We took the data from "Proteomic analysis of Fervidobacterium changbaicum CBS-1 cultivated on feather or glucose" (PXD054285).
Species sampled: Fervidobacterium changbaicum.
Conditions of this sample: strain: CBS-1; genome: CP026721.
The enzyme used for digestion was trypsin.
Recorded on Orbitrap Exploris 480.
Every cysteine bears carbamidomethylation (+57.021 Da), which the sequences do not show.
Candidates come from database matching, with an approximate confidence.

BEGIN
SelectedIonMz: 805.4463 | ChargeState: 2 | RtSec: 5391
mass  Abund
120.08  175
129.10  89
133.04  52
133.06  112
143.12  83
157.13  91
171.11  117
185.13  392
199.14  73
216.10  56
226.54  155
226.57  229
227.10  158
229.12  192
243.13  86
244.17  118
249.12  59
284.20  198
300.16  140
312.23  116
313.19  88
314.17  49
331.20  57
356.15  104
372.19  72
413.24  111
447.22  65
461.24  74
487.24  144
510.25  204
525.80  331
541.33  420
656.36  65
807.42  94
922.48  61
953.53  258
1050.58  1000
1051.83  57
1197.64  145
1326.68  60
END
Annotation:
  120.08 imm. F
  129.10 y1-H2O
  143.12 internal-AV-CO
  157.13 a2
  171.11 internal-AV
  185.13 b2
  229.12 internal-VE
  244.17 y2
  284.20 b3
  300.16 internal-AVE
  313.19 y3-H2O
  314.17 y3-NH3
  331.20 y3
  413.24 b4
  447.22 internal-AVEF
  525.80 y10 2+
  541.33 y5
  656.36 y6
  953.53 y9
  1050.58 y10
  1197.64 y11
  1326.68 y12
Top candidate: IAVEFPPSIDPLSPK
Reliability: 0.99
Modified residues: none
Precursor mass error: +1.1 ppm
Intensity explained: 69%
Cleavages seen: 9 of 14
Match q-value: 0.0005
Source protein: Glycosyl transferase family 1 (CBS1_00240, A0ABX5QPF0)
Protein positions: 186-200
Taxon: Fervidobacterium changbaicum
Measured neutral mass: 1608.878 Da